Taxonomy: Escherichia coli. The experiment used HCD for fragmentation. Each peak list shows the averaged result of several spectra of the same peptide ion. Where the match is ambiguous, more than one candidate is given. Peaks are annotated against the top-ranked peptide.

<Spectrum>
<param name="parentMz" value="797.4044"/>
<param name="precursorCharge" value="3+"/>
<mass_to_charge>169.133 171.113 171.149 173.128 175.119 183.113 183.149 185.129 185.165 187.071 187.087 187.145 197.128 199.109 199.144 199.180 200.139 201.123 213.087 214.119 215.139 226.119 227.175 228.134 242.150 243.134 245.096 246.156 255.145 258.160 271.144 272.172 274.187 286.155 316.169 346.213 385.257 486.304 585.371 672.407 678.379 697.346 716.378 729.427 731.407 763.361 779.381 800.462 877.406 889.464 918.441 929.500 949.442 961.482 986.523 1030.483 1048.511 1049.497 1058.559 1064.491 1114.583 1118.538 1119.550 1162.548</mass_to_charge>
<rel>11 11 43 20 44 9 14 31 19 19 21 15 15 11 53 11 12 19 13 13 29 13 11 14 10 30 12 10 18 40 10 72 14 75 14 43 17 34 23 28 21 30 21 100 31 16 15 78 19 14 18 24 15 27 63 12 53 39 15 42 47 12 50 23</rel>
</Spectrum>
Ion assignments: 175.119 [y1 +R] | 272.172 [y2 +P] | 385.257 [y3 +I] | 486.304 [y4 +T] | 585.371 [y5 +V] | 672.407 [y6 +S] | 729.427 [y7 +G] | 800.462 [y8 +A] | 929.500 [y9 +E] | 986.523 [y10 +G] | 1114.583 [y12 +GA] | 286.155 [b2 +VW] | 949.442 [b8] | 1048.511 [b9 +V] | 255.145 [y2-NH3] | 258.160 [a2] | 171.113 [int LG] | 173.128 [int VT-CO] | 183.113 [int VT-H2O] | 187.071 [int GE] | 187.145 [int TI-CO] | 197.128 [int TI-H2O] | 201.123 [int VT] | 215.139 [int TI] | 242.150 [int LGA] | 1049.497 [b9 iso1]
Interpretation: VWFGDKSEVN[Deamidated]LGAGEAGSVTIPR, probability 0.99
Mods: deamidation on N10
Elemental formula: C106H164N28O35
Calculated monoisotopic mass: 2389.1914 Da
Share of listed intensity explained: 54%
Backbone bonds with an ion: 14 of 22
Organism: Escherichia coli
Order not fixed by the main ion series: V1-W2, F3-E8, N10-L11, G12-A13